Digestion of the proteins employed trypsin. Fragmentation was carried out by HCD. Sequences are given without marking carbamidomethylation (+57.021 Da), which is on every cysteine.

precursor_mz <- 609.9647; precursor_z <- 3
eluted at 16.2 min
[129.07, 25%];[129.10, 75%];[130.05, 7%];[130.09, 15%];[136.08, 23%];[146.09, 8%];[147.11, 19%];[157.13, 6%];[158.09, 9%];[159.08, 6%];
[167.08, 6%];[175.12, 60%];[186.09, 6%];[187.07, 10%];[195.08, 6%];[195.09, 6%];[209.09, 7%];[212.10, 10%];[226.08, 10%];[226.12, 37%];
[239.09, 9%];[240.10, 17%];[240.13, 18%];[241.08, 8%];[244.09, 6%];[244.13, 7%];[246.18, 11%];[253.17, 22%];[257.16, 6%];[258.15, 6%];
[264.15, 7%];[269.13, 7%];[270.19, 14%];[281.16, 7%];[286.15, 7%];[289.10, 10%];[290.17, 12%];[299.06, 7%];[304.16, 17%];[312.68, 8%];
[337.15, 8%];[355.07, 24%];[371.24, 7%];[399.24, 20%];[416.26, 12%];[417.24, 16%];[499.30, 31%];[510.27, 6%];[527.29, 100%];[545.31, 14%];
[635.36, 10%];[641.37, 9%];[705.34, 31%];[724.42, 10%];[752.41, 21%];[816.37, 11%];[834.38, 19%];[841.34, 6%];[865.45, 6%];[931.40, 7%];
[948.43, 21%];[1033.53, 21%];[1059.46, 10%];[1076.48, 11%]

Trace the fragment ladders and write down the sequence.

Precursor m/z 609.9647 at 3+ works out to 1826.872 Da neutral mass.

y series | from C-terminus | start H2O + H+ (19.018):
y1 175.12: +156.10 = R
y2 304.16: +129.04 = E
y3 417.24: +113.08 = L/I
y4 545.31: +128.07 = Q
y5 705.34: +160.03 = C(+57.02)
y6 834.38: +129.04 = E
y7 948.43: +114.05 = N
y8 1076.48: +128.05 = Q
The gap from the last y ion to the whole peptide (MH+) is 751.40, which corresponds to a stretch that the mass alone does not identify

b ladder (N-terminus first), start = proton (1.007):
b2 270.19: +269.18 = a gap that fits L/I + R (order open)
b3 399.24: +129.05 = E
b4 527.29: +128.05 = Q
b6 752.41: +225.12 = a gap that fits P + Q (order open)

The steps fix <gap 269.18>EQ<gap 225.12>QNECQLER, where a mass stands for residues that they leave open. L = Leu or Ile.

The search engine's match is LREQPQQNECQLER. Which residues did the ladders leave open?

269.18 = LR (calculated 269.185)
225.12 = PQ (calculated 225.111)
The whole peptide comes to 1826.869 Da, against 1826.872 measured.

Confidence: firm
Fragment ions:
| m/z | ion |
|---|---|
| 175.12 | y1 |
| 304.16 | y2 |
| 417.24 | y3 |
| 545.31 | y4 |
| 705.34 | y5 |
| 834.38 | y6 |
| 948.43 | y7 |
| 1076.48 | y8 |
| 270.19 | b2 |
| 399.24 | b3 |
| 527.29 | b4 |
| 264.15 | b4²⁺ |
| 312.68 | b5²⁺ |
| 752.41 | b6 |
| 158.09 | y1-NH3 |
| 286.15 | y2-H2O |
| 816.37 | y6-H2O |
| 931.40 | y7-NH3 |
| 1059.46 | y8-NH3 |
| 253.17 | b2-NH3 |
| 510.27 | b4-NH3 |
| 371.24 | a3 |
| 499.30 | a4 |
| 724.42 | a6 |
| 226.08 | internal-NE-H2O |
| 226.12 | internal-QP |
| 244.09 | internal-NE |
| 289.10 | internal-CQ |